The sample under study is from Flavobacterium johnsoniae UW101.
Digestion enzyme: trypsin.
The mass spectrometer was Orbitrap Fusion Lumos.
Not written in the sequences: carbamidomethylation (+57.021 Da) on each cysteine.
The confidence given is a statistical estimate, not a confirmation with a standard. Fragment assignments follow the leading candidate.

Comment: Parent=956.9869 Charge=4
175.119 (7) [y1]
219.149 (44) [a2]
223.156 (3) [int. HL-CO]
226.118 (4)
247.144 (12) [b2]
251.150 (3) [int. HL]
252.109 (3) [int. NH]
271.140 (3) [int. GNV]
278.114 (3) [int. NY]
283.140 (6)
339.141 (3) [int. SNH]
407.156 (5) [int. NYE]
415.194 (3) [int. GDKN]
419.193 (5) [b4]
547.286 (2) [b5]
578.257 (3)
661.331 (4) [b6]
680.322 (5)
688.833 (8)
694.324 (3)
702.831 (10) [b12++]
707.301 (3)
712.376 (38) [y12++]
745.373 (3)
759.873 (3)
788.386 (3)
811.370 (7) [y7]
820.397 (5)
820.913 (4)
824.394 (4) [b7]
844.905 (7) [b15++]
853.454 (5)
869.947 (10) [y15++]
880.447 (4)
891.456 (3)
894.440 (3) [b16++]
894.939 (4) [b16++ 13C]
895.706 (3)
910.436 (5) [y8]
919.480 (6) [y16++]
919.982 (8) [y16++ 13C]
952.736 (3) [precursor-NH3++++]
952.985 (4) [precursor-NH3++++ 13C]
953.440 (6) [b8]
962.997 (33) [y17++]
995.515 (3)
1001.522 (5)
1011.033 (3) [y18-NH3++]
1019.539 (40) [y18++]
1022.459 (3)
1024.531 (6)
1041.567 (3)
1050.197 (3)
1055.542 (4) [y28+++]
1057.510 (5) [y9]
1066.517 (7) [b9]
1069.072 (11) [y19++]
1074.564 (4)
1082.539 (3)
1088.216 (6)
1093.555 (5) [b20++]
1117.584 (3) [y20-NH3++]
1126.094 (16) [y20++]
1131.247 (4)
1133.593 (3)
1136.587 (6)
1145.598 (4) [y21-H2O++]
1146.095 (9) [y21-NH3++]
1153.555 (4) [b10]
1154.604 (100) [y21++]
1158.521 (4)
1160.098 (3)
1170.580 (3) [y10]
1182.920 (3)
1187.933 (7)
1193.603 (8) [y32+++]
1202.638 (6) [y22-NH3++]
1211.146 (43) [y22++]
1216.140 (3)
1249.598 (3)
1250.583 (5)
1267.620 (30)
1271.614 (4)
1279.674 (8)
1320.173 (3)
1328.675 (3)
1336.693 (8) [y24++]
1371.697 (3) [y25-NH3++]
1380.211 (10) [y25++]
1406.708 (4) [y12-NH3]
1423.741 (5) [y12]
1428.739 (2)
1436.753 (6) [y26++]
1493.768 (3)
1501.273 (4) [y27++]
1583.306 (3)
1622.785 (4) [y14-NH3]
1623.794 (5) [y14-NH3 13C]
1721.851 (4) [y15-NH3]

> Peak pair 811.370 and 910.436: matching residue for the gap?
Observed difference: 99.066. Matching residue: valine (V). Residue mass: 99.068.

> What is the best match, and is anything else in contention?
1) FVGDKNYELSNHLGNVLSVVTDRPLFVQNGSSYR: 98%

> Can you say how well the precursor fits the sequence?
By calculation the m/z is 956.9893, which means an error of -2.5 ppm.

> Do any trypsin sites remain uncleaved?
n = 1; after K5.

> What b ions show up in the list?
b2, b4, b5, b6, b7, b8, b9, b10, b12, b15, b16 and b20.